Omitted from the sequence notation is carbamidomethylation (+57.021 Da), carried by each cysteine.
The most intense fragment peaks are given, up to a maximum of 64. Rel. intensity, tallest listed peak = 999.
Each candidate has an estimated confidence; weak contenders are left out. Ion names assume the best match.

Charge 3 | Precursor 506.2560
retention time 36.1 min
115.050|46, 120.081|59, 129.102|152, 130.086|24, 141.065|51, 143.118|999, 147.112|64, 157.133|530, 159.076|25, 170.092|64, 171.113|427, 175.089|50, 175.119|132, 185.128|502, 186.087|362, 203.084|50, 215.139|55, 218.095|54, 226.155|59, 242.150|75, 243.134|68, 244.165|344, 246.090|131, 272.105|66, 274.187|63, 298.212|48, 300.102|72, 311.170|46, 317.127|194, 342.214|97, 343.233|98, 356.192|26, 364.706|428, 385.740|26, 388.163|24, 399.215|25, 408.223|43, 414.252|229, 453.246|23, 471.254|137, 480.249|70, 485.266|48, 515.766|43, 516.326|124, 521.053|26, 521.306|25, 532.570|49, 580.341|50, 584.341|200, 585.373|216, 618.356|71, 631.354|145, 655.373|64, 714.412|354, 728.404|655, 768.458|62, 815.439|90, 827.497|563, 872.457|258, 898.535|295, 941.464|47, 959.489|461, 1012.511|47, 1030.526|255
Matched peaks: 141.065 internal-AS-H2O | 143.118 a2 | 157.133 internal-LA-CO | 159.076 internal-AS | 171.113 b2 | 175.089 internal-MA-CO | 175.119 y1 | 185.128 internal-LA | 186.087 internal-AN | 203.084 internal-MA | 218.095 internal-NM-CO | 242.150 b3 | 246.090 internal-NM | 274.187 y2 | 317.127 internal-ANM | 342.214 internal-K[+114.0429]V | 356.192 b4 | 364.706 y5^2 | 388.163 internal-ANMA | 399.215 y6-H2O^2 | 408.223 y6^2 | 480.249 y8^2 | 515.766 y9^2 | 516.326 y3 | 631.354 y4 | 728.404 y5 | 815.439 y6 | 872.457 y7 | 959.489 y8 | 1012.511 y9-H2O | 1030.526 y9
Peptide call: GLANMASGSPDK[+114.0429]VR [99%]
Formula: C61H105N21O22S; Monoisotopic mass: 1515.7464 Da; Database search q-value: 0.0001; Protein match: Maestro heat-like repeat-containing protein family member 1 (Mroh1, E0CZ22); Position in protein: 1385-1398; Stretches of unproven order: G1-L2

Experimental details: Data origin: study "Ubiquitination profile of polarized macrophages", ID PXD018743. The sample material stems from Mus musculus. Sample details: material: macrophages; treatment: lipopolysaccharide; extract: K-ε-GG ubiquitin remnant peptide enrichment. Digestion protease: trypsin. Instrument = Q Exactive; fragmentation = HCD.